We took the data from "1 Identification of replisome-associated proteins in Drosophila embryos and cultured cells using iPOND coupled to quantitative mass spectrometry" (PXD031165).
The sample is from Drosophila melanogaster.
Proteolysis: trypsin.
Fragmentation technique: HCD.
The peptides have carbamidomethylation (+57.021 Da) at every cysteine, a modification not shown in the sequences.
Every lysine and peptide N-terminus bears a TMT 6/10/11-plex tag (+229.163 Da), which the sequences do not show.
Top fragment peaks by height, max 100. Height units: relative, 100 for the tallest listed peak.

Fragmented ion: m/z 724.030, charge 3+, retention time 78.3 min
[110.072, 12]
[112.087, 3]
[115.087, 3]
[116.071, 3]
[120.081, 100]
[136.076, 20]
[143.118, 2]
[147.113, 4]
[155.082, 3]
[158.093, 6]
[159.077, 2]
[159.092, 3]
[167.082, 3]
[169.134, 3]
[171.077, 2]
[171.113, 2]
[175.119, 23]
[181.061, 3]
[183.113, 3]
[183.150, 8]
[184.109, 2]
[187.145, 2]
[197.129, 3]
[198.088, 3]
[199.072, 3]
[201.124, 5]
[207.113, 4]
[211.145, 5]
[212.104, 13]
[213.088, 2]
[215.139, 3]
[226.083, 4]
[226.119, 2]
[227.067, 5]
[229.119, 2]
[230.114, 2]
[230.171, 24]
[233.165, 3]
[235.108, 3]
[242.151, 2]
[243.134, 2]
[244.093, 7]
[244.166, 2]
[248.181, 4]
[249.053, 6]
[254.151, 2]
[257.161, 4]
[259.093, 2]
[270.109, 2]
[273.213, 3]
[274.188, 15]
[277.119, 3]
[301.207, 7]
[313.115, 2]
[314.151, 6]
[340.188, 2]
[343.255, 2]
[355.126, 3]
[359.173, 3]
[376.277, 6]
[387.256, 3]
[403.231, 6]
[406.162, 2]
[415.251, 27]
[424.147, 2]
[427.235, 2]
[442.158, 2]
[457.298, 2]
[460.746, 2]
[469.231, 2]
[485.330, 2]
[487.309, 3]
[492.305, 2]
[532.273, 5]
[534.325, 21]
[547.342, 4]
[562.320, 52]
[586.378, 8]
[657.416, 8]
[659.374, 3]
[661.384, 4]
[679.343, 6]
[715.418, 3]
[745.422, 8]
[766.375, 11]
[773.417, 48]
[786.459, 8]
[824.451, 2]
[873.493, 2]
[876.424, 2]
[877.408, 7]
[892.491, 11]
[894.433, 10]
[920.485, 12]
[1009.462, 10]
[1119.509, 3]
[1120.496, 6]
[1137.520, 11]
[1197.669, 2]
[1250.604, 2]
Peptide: ANFPNFIQDQSFEEVR [99%]
Modified residues: only the fixed ones
Calculated monoisotopic mass: 2169.0694 Da
Intensity explained: 70%
Bond coverage: 15 of 15
Measured neutral mass: 2169.068 Da
Stretches of unproven order: none
Marked peaks: 112.087 = imm R-NH3 | 120.081 = imm F | 158.093 = y1-NH3 | 175.119 = y1 | 184.109 = internal-PN-CO | 201.124 = internal-EV-CO | 207.113 = internal-SF-CO | 212.104 = internal-PN | 229.119 = internal-EV | 230.171 = tag ion | 235.108 = internal-SF | 242.151 = internal-IQ | 244.093 = internal-QD | 257.161 = y2-NH3 | 259.093 = internal-EE | 273.213 = a1 | 274.188 = y2 | 277.119 = internal-FE | 301.207 = b1 | 359.173 = internal-NFP | 387.256 = a2 | 403.231 = y3 | 406.162 = internal-FEE | 415.251 = b2 | 532.273 = y4 | 534.325 = a3 | 562.320 = b3 | 659.374 = b4 | 679.343 = y5 | 745.422 = a5 | 766.375 = y6 | 773.417 = b5 | 876.424 = y7-H2O | 877.408 = y7-NH3 | 892.491 = a6 | 894.433 = y7 | 920.485 = b6 | 1009.462 = y8 | 1119.509 = y9-H2O | 1120.496 = y9-NH3 | 1137.520 = y9 | 1250.604 = y10